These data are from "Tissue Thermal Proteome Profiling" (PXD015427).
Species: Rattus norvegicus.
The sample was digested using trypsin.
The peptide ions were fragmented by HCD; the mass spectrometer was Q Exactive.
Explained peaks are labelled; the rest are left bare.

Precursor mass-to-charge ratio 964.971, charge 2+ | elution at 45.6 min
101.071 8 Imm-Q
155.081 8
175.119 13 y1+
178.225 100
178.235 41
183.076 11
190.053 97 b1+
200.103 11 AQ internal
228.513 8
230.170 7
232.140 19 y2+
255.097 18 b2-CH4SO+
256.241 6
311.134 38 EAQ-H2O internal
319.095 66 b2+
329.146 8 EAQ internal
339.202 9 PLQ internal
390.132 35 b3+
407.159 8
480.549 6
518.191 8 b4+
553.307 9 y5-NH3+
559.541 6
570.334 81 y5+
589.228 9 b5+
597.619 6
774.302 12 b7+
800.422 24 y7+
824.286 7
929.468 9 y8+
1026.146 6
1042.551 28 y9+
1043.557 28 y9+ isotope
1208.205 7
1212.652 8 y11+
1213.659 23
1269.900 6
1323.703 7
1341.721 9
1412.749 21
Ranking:
* (+42.01)-M(+15.99)EAQAQGLLETEPLQGR [99%]
Molecular formula: C80H133N23O30S
Explained intensity: 65%
Bond coverage: 13 of 16
Species: Rattus norvegicus
Residues whose order the peaks leave open: T11-E12, P13-Q15